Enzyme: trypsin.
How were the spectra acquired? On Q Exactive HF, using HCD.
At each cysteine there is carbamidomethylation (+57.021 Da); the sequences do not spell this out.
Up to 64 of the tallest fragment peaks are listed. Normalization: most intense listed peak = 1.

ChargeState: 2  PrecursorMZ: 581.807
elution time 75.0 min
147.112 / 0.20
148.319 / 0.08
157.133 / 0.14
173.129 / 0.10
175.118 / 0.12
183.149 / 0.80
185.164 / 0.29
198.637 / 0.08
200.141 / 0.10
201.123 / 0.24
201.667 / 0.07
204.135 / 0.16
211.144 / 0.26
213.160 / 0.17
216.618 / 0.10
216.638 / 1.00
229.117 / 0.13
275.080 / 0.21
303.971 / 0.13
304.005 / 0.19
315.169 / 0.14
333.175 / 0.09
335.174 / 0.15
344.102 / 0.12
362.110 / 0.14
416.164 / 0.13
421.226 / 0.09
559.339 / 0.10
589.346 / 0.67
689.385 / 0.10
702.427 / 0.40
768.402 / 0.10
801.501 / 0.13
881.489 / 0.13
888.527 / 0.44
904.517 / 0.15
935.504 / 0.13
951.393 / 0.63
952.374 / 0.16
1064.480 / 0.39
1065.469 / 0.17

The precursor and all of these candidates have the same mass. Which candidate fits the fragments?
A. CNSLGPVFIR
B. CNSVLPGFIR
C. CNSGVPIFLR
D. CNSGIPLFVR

The answer is CNSVLPGFIR, option B.

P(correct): 0.99
Ions assigned:
175.118: y1
589.346: y5
702.427: y6
801.501: y7
888.527: y8
275.080: b2
362.110: b3
344.102: b3-H2O